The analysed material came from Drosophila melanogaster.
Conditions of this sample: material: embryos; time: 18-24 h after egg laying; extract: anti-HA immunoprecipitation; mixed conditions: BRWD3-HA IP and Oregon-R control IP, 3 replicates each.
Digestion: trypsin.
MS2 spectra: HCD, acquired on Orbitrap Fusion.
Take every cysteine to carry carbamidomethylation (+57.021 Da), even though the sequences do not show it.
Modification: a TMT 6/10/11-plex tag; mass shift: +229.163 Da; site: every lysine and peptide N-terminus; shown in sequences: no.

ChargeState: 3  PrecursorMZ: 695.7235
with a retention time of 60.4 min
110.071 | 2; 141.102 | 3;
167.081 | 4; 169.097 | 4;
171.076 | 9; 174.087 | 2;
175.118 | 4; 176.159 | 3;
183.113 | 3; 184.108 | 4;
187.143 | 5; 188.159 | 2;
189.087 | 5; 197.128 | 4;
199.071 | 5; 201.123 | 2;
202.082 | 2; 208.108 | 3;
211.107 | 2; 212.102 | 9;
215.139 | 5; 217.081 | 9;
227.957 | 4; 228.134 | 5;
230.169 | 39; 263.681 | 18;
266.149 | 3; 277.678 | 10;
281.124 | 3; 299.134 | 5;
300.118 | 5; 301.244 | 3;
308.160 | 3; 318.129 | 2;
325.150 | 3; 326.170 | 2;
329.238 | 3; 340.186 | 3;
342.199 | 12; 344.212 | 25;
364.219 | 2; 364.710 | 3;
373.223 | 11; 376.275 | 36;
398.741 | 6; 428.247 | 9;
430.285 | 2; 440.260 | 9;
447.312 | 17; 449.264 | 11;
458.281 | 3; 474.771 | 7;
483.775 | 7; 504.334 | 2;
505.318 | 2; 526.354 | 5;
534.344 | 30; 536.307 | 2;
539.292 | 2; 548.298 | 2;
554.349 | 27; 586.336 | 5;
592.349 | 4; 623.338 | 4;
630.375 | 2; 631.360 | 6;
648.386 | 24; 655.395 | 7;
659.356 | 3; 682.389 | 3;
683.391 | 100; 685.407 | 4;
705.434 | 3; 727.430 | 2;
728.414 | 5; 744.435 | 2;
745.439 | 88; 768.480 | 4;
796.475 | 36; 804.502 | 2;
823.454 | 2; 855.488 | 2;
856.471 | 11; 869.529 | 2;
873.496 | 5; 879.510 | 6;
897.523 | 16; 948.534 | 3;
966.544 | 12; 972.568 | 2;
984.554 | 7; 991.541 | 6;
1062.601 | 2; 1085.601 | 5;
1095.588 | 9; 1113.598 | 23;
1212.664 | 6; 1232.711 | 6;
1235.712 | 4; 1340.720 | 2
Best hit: NPIEITSEVQPNSAK - 99%
Modified residues: only the fixed ones
Error: -1.6 ppm
Explained intensity: 77%
Backbone bonds with an ion: 13 of 14
Protein: Apolipophorins (apolpp, Q9V496)
Residues: 2350-2364
Protein's organism: Drosophila melanogaster
Neutral mass: 2084.149 Da
Peak assignments: 683.391 b4, 745.439 y5, 230.169 whole tag, 796.475 b5, 376.275 y1, 534.344 y3, 554.349 b3, 344.212 b1, 648.386 y4, 1113.598 b8, 447.312 y2, 897.523 b6, 966.544 b7-H2O, 856.471 y6-NH3, 373.223 y5 2+, 1095.588 b8-H2O, 212.102 int. PN, 217.081 int. SE, 171.076 int. TS-H2O, 428.247 y6-H2O 2+, 655.395 a4, 984.554 b7, 631.360 y4-NH3, 879.510 b6-H2O, 1212.664 b9, 526.354 a3, 873.496 y6, 299.134 int. PNS, 728.414 y5-NH3, 1085.601 a8, 187.143 int. IT-CO, 199.071 int. SE-H2O, 189.087 int. TS, 300.118 int. TSE-H2O, 228.134 int. VQ, 215.139 int. IT, 197.128 int. IT-H2O, 184.108 int. PN-CO, 768.480 a5, 281.124 int. PNS-H2O, 340.186 int. PIE, 364.710 y5-NH3 2+, 202.082 int. NS, 364.219 y5-H2O 2+, 1340.720 b10, 430.285 y2-NH3, 318.129 int. TSE, 972.568 y7, 869.529 a6, 174.087 int. NS-CO, 855.488 y6-H2O, 630.375 y4-H2O, 727.430 y5-H2O